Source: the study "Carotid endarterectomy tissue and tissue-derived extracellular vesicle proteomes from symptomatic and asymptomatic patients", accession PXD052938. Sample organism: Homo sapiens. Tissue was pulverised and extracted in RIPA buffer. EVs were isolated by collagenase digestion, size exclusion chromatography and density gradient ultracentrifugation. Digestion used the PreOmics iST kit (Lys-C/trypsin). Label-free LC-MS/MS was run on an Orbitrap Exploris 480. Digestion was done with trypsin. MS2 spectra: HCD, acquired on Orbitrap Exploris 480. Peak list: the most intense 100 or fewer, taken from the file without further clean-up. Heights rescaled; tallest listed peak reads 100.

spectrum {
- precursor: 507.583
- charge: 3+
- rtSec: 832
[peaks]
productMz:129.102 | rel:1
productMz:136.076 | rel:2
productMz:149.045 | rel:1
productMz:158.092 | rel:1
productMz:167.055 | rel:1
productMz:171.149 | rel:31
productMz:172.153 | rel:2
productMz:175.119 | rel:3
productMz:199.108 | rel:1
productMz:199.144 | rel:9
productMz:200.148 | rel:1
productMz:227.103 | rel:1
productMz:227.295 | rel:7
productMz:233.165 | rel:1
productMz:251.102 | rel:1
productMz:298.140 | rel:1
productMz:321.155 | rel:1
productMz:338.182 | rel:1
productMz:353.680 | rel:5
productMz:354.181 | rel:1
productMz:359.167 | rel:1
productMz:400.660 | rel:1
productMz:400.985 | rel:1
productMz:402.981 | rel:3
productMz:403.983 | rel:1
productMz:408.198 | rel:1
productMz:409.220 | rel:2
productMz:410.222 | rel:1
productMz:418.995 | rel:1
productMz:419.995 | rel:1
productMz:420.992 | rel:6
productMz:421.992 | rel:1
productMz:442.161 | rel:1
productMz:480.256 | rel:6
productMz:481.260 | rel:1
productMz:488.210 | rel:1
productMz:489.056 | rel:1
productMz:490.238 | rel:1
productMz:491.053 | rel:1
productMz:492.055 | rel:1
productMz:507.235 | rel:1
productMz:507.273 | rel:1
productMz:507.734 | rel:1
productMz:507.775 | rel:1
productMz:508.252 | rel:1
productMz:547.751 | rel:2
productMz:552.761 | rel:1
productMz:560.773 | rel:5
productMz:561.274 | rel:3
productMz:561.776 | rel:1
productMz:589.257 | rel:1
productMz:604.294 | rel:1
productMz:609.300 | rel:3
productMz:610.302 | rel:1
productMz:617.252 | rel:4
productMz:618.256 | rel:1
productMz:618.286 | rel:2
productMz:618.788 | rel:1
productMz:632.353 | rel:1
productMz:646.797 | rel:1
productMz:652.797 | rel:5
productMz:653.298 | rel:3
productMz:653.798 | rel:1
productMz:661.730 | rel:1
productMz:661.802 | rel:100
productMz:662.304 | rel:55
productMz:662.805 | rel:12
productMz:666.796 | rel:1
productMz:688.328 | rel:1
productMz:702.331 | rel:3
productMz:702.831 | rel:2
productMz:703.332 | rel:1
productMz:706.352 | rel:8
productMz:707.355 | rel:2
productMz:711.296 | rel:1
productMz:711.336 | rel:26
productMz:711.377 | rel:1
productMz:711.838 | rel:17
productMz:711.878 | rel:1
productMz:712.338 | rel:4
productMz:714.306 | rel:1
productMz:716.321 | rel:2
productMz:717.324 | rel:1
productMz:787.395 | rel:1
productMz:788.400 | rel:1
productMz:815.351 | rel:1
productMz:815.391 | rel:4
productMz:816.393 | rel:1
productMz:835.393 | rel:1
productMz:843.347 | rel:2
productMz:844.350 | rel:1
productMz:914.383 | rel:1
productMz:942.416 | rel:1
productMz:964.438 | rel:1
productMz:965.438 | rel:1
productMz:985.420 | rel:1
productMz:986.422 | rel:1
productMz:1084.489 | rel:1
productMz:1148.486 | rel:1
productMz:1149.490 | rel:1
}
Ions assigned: imm(Y) 136.076, y1-17 158.092, a2 171.149, a2 iso1 172.153, y1 175.119, int EP-28 199.108, b2 199.144, b2 iso1 200.148, int EP 227.103, int PEA 298.140, y2-17 321.155, y2 338.182, y6(2+) 353.680, y6(2+) iso1 354.181, int SDR 359.167, b7(2+) 408.198, y3 409.220, y3 iso1 410.222, y4 480.256, y4 iso1 481.260, int SDRE 488.210, y9(2+) 560.773, y9(2+) iso1 561.274, y9(2+) iso2 561.776, y5 609.300, y5 iso1 610.302, y10(2+) 618.286, y10(2+) iso1 618.788, y11-18(2+) 652.797, y11-18(2+) iso1 653.298, y11-18(2+) iso2 653.798, y11(2+) 661.802, y11(2+) iso1 662.304, y11(2+) iso2 662.805, y12-18(2+) 702.331, y12-18(2+) iso1 702.831, y12-18(2+) iso2 703.332, y6 706.352, y6 iso1 707.355, y12(2+) 711.336, y12(2+) iso1 711.838, y12(2+) iso2 712.338, a7 787.395, a7 iso1 788.400, b7 815.391, b7 iso1 816.393, y7 835.393, y8 964.438, y8 iso1 965.438
Rank 1: VVSDREEPEAAYR 99%
Chemical formula: C64H101N19O24 | Explained intensity: 85% | Backbone bonds with an ion: 12 of 12 | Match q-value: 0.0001 | From protein: Chondroitin sulfate proteoglycan 4 (CSPG4, Q6UVK1) | Location: 1968-1980